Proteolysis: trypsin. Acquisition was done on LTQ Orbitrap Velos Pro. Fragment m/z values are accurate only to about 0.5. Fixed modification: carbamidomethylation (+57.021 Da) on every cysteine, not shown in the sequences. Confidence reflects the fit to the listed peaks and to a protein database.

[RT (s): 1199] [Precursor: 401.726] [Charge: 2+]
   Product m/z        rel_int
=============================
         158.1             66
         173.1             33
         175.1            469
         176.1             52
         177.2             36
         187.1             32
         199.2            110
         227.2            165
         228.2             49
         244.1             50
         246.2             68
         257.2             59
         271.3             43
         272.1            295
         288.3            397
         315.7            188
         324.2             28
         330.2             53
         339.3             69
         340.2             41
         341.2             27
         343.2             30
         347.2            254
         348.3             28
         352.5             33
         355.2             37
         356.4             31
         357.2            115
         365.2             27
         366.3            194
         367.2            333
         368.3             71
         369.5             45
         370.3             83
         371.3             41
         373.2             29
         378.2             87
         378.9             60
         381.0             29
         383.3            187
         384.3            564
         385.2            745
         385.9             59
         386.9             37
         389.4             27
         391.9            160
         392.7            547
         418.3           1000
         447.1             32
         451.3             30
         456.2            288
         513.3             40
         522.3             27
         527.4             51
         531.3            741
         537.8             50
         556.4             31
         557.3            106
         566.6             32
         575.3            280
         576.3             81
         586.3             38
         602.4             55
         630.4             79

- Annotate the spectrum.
  418.3 y4 | 385.2 b4 | 531.3 y5 | 392.7 precursor-H2O 2+ | 175.1 y1 | 367.2 b4-H2O | 272.1 b3 | 456.2 b5 | 347.2 y3 | 315.7 y6 2+ | 357.2 a4 | 557.3 b6 | 630.4 y6 | 368.3 b4-H2O isotope | 246.2 y2 | 158.1 y1-NH3 | 330.2 y3-NH3 | 244.1 a3 | 513.3 y5-H2O | 173.1 b2

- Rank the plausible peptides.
  GDVIATAR
Confidence in the match: near certain

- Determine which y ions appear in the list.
  y1, y2, y3, y4, y5 and y6.

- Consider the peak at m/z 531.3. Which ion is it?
  The ion y5 accounts for m/z 531.3: the last 5 residues (IATAR), charge 1+.

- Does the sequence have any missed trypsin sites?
  No, none.

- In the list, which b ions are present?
  b2, b3, b4, b5 and b6.